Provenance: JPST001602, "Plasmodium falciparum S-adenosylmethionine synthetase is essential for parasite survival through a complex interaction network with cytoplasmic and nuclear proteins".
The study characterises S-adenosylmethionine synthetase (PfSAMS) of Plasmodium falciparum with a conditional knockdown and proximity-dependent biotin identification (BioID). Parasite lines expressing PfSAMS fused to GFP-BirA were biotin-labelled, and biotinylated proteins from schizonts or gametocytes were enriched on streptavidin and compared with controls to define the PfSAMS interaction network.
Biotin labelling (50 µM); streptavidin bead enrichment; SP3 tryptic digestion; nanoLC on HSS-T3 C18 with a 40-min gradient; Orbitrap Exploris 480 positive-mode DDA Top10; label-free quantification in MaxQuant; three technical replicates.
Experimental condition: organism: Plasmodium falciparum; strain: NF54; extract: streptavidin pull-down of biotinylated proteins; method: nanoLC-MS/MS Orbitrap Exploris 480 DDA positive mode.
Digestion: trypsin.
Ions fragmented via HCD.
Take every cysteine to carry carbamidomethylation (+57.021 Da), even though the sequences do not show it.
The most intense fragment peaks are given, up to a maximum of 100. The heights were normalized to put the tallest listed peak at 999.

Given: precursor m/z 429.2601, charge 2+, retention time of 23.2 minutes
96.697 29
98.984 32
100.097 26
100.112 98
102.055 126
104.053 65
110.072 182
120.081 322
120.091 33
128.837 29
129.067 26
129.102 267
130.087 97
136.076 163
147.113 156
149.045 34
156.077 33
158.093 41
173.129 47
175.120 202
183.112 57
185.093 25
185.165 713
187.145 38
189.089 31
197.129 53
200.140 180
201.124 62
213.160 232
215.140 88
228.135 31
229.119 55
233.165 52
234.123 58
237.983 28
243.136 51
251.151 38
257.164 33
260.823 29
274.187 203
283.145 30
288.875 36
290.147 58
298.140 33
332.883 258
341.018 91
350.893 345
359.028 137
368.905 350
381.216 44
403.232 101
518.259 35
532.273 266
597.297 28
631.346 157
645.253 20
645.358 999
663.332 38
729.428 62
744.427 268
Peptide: IVIEEVR
Confidence in the match: fairly confident
Alternative assignments: IVLELDR, doubtful
More than one peptide fits the precursor and some of the fragments.
Modified residues: none
Calculated mass: 856.5018 Da
Precursor mass error: +4.5 ppm
Share of listed intensity explained: 46%
Backbone bonds with an ion: 6 of 6
Precursor neutral mass: 856.506 Da
Residues the ladder does not order: none
Peak assignments (best match):
y1	175.120
y2	274.187
y3	403.232
y4	532.273
y5	645.358
y6	744.427
b2	213.160
y1-NH3	158.093
y2-NH3	257.164
a2	185.165
EV-CO internal	201.124
IE-CO internal	215.140
EV internal	229.119
IE internal	243.136
E immonium	102.055